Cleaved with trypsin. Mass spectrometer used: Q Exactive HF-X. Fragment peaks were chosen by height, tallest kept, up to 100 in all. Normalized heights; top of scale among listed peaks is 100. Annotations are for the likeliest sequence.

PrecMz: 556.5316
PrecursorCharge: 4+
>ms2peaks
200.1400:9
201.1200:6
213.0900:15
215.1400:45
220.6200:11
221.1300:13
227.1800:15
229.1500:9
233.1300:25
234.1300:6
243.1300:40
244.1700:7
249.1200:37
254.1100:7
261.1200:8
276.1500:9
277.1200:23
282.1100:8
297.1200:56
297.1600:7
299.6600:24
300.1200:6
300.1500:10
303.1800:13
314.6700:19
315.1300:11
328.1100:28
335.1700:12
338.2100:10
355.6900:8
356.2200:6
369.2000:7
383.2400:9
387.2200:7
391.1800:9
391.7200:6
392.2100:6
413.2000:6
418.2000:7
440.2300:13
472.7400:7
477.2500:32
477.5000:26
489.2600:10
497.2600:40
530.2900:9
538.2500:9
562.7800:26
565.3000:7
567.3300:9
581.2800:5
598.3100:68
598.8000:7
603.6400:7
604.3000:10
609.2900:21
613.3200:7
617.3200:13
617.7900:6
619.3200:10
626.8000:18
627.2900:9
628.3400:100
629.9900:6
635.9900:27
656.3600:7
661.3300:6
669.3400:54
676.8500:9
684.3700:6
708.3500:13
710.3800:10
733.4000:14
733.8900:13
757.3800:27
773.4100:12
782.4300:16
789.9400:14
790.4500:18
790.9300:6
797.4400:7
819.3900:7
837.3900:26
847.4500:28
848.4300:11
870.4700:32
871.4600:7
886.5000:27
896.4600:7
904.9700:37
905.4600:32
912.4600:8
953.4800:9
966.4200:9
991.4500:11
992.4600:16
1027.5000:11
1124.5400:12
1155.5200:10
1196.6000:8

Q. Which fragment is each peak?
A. y5 598.3100 | y6 669.3400 | y4 497.2600 | y16(2+) 904.9700 | y17(4+) 477.2500 | y15(2+) 847.4500 | PDD internal 328.1100 | y17(3+) 635.9900 | y17(4+) 13C 477.5000 | b10(2+) 562.7800 | y5(2+) 299.6600 | y7 782.4300 | y13(2+) 733.4000 | y14(2+) 789.9400 | y3 440.2300 | y2 303.1800 | y6(2+) 335.1700 | b10 1124.5400 | b9 1027.5000 | y3(2+) 220.6200 | PDDLLR internal 710.3800 | y13(3+) 489.2600 | y12(2+) 676.8500 | y17(2+) 953.4800 | y11 1196.6000 | y11(2+) 598.8000 | y16-NH3(2+) 896.4600 | y15(3+) 565.3000 | y16(3+) 603.6400 | y7(2+) 391.7200 | b3-H2O 300.1200 | y5-NH3 581.2800

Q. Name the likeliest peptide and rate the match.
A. ESTPDDLLRPSTELATGHQR (confidence 99%)